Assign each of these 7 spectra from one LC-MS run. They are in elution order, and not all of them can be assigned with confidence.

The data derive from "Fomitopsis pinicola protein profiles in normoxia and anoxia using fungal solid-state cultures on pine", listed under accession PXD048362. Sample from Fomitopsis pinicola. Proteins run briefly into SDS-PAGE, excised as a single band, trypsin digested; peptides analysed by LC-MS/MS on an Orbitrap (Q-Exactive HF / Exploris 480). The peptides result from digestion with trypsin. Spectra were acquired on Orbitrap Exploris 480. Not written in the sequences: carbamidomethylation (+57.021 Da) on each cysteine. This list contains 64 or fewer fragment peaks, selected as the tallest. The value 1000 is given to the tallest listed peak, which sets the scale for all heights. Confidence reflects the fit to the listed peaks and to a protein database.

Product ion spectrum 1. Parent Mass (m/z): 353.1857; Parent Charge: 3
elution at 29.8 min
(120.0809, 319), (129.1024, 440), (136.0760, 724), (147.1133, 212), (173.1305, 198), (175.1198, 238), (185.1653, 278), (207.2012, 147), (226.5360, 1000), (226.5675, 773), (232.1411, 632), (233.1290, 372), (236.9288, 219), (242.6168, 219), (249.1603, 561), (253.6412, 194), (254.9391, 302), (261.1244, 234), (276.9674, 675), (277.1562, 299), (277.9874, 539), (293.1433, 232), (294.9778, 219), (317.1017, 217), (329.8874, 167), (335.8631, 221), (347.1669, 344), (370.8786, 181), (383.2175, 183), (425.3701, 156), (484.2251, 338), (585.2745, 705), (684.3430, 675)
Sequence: PYIVTHDGR [99%]
Modifications: none | Formula: C47H72N14O14 | Calculated monoisotopic mass: 1056.5352 Da | Mass error: +0.0 ppm | Bond coverage: 7 of 8
Identified fragments:
m/z 136.0760: immonium Y
m/z 175.1198: y1
m/z 232.1411: y2
m/z 233.1290: a2
m/z 242.6168: y4^2+
m/z 261.1244: b2
m/z 293.1433: y5^2+
m/z 347.1669: y3
m/z 484.2251: y4
m/z 585.2745: y5
m/z 684.3430: y6

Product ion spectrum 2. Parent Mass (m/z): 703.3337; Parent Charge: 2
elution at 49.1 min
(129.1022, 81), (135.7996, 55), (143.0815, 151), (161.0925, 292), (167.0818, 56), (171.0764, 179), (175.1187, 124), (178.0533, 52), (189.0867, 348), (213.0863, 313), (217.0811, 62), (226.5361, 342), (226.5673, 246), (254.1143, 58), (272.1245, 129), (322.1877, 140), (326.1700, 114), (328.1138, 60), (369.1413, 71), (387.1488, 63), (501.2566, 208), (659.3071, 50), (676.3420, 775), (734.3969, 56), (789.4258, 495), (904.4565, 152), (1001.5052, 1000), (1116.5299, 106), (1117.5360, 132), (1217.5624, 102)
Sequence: STTDPDLPQEFR [99%]
Modifications: none | Formula: C60H92N16O23 | Calculated monoisotopic mass: 1404.6521 Da | Mass error: +0.5 ppm | Bond coverage: 8 of 11
Identified fragments:
m/z 161.0925: a2
m/z 171.0764: b2-H2O
m/z 175.1187: y1
m/z 189.0867: b2
m/z 213.0863: DP internal
m/z 217.0811: TD internal
m/z 272.1245: b3-H2O
m/z 322.1877: y2
m/z 326.1700: PDL internal
m/z 328.1138: DPD internal
m/z 387.1488: b4-H2O
m/z 501.2566: y8^2+
m/z 676.3420: y5
m/z 789.4258: y6
m/z 904.4565: y7
m/z 1001.5052: y8
m/z 1116.5299: y9
m/z 1117.5360: y9 13C

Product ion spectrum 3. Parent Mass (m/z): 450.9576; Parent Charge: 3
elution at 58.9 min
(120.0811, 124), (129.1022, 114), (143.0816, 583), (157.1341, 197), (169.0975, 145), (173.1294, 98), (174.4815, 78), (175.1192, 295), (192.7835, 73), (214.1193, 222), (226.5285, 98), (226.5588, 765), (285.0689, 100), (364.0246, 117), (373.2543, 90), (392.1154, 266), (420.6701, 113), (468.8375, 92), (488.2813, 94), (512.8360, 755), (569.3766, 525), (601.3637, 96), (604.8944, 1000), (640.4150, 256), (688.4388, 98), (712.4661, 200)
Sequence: AAALGVRPLTLLR [99%]
Modifications: none | Formula: C61H111N19O15 | Calculated monoisotopic mass: 1349.8507 Da | Mass error: +0.2 ppm | Bond coverage: 6 of 12
Identified fragments:
m/z 143.0816: b2
m/z 175.1192: y1
m/z 214.1193: b3
m/z 512.8360: y9^2+
m/z 569.3766: y10^2+
m/z 604.8944: y11^2+
m/z 640.4150: y12^2+
m/z 712.4661: y6

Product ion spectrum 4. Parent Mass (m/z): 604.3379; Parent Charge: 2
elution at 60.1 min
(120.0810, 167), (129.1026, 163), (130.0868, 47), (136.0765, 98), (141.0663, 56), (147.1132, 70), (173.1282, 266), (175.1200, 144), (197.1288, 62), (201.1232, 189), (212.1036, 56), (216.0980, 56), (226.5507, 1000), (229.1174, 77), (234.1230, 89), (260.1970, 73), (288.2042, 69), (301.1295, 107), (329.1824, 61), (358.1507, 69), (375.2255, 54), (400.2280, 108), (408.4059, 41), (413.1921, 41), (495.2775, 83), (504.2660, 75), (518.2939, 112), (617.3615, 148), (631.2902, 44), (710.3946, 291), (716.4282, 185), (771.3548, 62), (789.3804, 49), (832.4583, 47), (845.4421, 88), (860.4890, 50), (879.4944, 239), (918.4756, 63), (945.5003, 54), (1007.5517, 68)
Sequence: SLQYVVTELR [99%]
Modifications: none | Formula: C54H90N14O17 | Calculated monoisotopic mass: 1206.6608 Da | Mass error: +0.3 ppm | Bond coverage: 7 of 9
Identified fragments:
m/z 136.0765: immonium Y
m/z 173.1282: a2
m/z 175.1200: y1
m/z 201.1232: b2
m/z 288.2042: y2
m/z 329.1824: b3
m/z 495.2775: y8-H2O^2+
m/z 518.2939: y4
m/z 617.3615: y5
m/z 716.4282: y6
m/z 879.4944: y7
m/z 1007.5517: y8

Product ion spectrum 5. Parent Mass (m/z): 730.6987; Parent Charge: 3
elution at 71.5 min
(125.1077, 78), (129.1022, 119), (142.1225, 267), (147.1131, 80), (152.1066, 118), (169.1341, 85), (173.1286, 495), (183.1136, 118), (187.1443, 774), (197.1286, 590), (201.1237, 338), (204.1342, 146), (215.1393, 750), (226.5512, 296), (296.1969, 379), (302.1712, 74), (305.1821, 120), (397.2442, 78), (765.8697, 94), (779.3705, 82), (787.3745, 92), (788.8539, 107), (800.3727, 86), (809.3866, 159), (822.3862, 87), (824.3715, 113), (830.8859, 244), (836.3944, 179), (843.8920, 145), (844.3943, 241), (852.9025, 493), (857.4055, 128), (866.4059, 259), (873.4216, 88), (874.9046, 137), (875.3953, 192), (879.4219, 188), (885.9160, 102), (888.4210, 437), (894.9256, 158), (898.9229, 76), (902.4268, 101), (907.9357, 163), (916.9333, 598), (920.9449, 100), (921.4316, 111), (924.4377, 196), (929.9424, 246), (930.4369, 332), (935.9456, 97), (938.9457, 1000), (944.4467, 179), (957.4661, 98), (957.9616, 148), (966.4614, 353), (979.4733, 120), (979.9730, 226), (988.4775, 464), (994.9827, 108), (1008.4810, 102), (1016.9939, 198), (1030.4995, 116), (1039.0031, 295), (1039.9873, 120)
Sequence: LTVTASSTTSGTAVIENLTTGK with a calcium ion in place of two protons (+37.947 Da) (unlocalised) [40%] / another sequence or form [60%]
Identified fragments:
m/z 129.1022: y1-H2O
m/z 147.1131: y1
m/z 173.1286: TV-CO internal
m/z 183.1136: TV-H2O internal
m/z 187.1443: a2
m/z 197.1286: b2-H2O
m/z 201.1237: TV internal
m/z 204.1342: y2
m/z 215.1393: b2
m/z 296.1969: b3-H2O
m/z 302.1712: TVT internal
m/z 305.1821: y3
m/z 397.2442: b4-H2O
m/z 765.8697: y15^2+
m/z 809.3866: y16^2+
m/z 843.8920: y17-H2O^2+
m/z 844.3943: y17-NH3^2+
m/z 852.9025: y17^2+
m/z 879.4219: y18-H2O^2+
m/z 888.4210: y18^2+
m/z 929.9424: y19-H2O^2+
m/z 930.4369: y19-NH3^2+
m/z 938.9457: y19^2+
m/z 979.4733: y20-H2O^2+
m/z 979.9730: y20-NH3^2+
m/z 988.4775: y20^2+
m/z 1030.4995: y21-NH3^2+
m/z 1039.0031: y21^2+

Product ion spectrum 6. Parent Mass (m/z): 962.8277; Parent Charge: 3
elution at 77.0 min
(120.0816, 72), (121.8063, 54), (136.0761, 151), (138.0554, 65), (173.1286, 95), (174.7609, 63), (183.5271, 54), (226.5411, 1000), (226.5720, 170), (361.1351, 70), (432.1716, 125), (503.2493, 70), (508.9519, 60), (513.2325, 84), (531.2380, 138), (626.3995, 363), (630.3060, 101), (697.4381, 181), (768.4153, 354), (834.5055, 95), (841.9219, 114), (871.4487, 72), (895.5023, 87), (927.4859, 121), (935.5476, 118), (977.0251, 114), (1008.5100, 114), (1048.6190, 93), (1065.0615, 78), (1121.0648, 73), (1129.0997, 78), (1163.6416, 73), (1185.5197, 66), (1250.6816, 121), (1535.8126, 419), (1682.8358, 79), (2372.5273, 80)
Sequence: VTGSDAIQ[Deamidated]LYVAMPSTSDLTHAPLQLR with an M+1 precursor [80%] / VTGSDAIQLYVAMPSTSDLTHAPLQLR with an M+2 precursor [10%]
Identified fragments, taking the likeliest candidate:
m/z 136.0761: immonium Y
m/z 173.1286: a2
m/z 361.1351: TGSD internal
m/z 503.2493: a6
m/z 513.2325: b6-H2O
m/z 531.2380: b6
m/z 626.3995: y5
m/z 697.4381: y6
m/z 768.4153: y14^2+
m/z 834.5055: y7
m/z 935.5476: y8
m/z 1048.6190: y9
m/z 1163.6416: y10
m/z 1250.6816: y11
m/z 1535.8126: y14

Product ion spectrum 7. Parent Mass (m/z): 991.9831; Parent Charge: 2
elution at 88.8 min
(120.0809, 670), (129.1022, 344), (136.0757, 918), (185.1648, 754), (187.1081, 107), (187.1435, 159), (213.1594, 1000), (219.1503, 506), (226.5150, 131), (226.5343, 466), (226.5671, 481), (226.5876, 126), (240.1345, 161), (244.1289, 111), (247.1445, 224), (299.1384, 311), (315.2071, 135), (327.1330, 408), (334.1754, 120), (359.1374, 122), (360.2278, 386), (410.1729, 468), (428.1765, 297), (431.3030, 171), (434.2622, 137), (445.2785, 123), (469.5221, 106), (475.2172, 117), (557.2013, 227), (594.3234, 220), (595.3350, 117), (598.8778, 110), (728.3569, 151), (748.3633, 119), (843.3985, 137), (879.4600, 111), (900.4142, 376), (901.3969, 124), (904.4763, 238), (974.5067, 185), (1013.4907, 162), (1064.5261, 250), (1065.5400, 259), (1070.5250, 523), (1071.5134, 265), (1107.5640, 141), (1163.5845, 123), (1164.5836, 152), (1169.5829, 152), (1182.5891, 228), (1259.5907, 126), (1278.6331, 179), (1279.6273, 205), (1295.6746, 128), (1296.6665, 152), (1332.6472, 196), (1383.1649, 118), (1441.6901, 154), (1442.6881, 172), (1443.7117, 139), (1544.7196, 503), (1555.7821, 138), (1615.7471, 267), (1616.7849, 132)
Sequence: YYTIYDVGQDAVGFATAK with an M+1 precursor [90%]
Modifications: none | Formula: C92H132N20O29 | Calculated monoisotopic mass: 1980.9469 Da | Bond coverage: 8 of 17
Identified fragments:
m/z 120.0809: immonium F
m/z 129.1022: y1-H2O
m/z 136.0757: immonium Y
m/z 244.1289: ATA internal
m/z 299.1384: a2
m/z 327.1330: b2
m/z 410.1729: b3-H2O
m/z 428.1765: b3
m/z 594.3234: y6
m/z 879.4600: y9
m/z 900.4142: b7-H2O
m/z 1064.5261: y11
m/z 1163.5845: y12
m/z 1164.5836: y12 13C
m/z 1278.6331: y13
m/z 1279.6273: y13 13C
m/z 1441.6901: y14
m/z 1442.6881: y14 13C